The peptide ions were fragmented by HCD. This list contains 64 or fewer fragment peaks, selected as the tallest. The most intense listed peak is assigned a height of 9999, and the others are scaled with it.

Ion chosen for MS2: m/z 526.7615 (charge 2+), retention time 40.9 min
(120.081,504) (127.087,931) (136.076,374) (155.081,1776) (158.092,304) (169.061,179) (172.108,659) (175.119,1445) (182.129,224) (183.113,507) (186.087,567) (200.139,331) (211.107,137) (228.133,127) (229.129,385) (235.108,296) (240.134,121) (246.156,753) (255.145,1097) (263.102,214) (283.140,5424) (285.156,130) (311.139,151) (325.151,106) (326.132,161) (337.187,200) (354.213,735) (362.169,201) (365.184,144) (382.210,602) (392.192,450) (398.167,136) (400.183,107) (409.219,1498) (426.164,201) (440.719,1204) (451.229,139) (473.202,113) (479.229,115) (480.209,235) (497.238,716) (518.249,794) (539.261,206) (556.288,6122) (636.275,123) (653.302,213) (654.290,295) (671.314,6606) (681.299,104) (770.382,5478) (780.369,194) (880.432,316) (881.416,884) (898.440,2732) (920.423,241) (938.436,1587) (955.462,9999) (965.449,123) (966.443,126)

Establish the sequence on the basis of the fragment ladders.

Given a precursor m/z of 526.7615 and a charge of 2+, the neutral mass equals 1051.508 Da.

In the y series, reading runs from the C-terminus and begins at water plus a proton (19.018):
y1 175.119: +156.101 = R
y2 246.156: +71.037 = A
y3 409.219: +163.063 = Y
y4 556.288: +147.069 = F
y5 671.314: +115.026 = D
y6 770.382: +99.068 = V
y7 898.440: +128.058 = Q
y8 955.462: +57.022 = G
Remainder from the last y ion to MH+: 97.05 = P

b series from the N-terminal end, starting value H+ (1.007):
b2 155.081: +154.074 = possibly G + P
b3 283.140: +128.059 = Q
b4 382.210: +99.070 = V
b5 497.238: +115.028 = D

Matched peptide: PGQVDFYAR. Calculated mass: 1051.509 Da.

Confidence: 99%
Annotated peaks: 175.119: y1+ | 246.156: y2+ | 409.219: y3+ | 556.288: y4+ | 671.314: y5+ | 770.382: y6+ | 898.440: y7+ | 955.462: y8+ | 155.081: b2+ | 283.140: b3+ | 382.210: b4+ | 497.238: b5+ | 158.092: y1-NH3+ | 229.129: y2-NH3+ | 392.192: y3-NH3+ | 539.261: y4-NH3+ | 653.302: y5-H2O+ | 654.290: y5-NH3+ | 880.432: y7-H2O+ | 881.416: y7-NH3+ | 440.719: y7-H2O++ | 938.436: y8-NH3+ | 365.184: b4-NH3+ | 479.229: b5-H2O+ | 480.209: b5-NH3+ | 127.087: a2+ | 255.145: a3+ | 354.213: a4+ | 518.249: prec-NH3++ | 186.087: internal-GQ | 200.139: internal-QV-CO | 228.133: internal-QV | 235.108: internal-YA | 263.102: internal-DF | 285.156: internal-GQV | 311.139: internal-FY | 362.169: internal-VDF | 400.183: internal-GQVD | 426.164: internal-DFY | 120.081: imm. F | 136.076: imm. Y